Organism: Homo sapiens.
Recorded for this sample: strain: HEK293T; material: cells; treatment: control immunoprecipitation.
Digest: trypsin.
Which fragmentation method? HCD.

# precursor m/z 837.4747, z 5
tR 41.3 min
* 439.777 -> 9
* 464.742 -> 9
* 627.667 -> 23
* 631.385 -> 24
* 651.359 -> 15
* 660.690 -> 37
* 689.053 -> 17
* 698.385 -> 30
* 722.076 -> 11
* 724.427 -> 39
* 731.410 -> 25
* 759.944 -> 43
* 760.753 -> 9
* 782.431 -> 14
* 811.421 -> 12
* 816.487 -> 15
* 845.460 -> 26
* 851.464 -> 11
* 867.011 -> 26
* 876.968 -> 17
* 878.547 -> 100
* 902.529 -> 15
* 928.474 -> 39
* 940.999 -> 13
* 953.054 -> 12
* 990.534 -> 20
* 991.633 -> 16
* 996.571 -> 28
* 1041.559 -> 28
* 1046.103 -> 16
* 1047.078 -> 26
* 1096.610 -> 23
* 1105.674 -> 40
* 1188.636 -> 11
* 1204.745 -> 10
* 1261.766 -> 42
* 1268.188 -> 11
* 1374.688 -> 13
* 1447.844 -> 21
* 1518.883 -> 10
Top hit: VDRTLVEDLFADKHIQVLVSTATLAWGVNLPAHTVIIK, probability 0.99
PTMs: none
Monoisotopic mass: 4182.3205 Da
Explained intensity: 90%
Bonds covered: 20 of 37
Protein: U5 small nuclear ribonucleoprotein 200 kDa helicase (SNRNP200, O75643)
Protein's organism: Homo sapiens
Order taken from the database: V1-D8, A11-D12, K13-I15, P31-K38
Labelled peaks: 439.78 y8^2+, 464.74 b8^2+, 627.67 b16^3+, 631.39 y12^2+, 660.69 b17^3+, 698.39 b18^3+, 724.43 y13^2+, 731.41 b19^3+, 759.94 y14^2+, 811.42 b14-H2O^2+, 816.49 y15^2+, 851.46 b23^3+, 867.01 y16^2+, 876.97 b15^2+, 878.55 y8, 902.53 y17^2+, 928.47 b8, 941.00 b16^2+, 953.05 y18^2+, 990.53 b17^2+, 991.63 y9, 996.57 y19^2+, 1041.56 b9, 1046.10 y20^2+, 1047.08 b18^2+, 1096.61 b19^2+, 1105.67 y10, 1188.64 b10, 1204.75 y11, 1261.77 y12, 1268.19 b23-NH3^2+, 1374.69 b12, 1447.84 y13, 1518.88 y14